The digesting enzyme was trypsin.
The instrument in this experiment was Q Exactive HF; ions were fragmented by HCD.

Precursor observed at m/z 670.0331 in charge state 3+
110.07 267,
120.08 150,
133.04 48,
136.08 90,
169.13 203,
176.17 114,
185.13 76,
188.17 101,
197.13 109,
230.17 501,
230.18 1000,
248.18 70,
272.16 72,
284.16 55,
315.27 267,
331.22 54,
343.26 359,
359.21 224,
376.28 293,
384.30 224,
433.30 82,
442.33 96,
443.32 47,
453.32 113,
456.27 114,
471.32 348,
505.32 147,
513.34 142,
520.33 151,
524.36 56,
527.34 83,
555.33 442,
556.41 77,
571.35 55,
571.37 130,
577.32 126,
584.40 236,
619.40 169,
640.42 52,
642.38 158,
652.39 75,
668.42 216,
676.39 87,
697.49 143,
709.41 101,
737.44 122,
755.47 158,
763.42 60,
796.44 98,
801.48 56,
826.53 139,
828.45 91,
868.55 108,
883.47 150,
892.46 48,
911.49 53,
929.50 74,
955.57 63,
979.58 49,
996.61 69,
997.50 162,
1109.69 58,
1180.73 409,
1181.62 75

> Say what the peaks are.
imm(F)	120.08
imm(C(cam))	133.04
cleaved tag	230.17
internal PVS	284.16
a1	331.22
b1	359.21
y1	376.28
b2	456.27
y2	505.32
a3	527.34
b3	555.33
a4	640.42
y3	652.39
b4	668.42
y4	709.41
y5	796.44
b5	828.45
y6	883.47
b6-H2O	911.49
b6	929.50

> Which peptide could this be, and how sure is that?
(+229.16)-EPVIC(+57.02)TPVSSGFEK(+229.16) - 99%

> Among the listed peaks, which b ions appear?
b1, b2, b3, b4, b5 and b6.

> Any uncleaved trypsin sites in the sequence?
None present.

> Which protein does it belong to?
Gem-associated protein 5 (GEMIN5, Q8TEQ6), residues 802 to 815.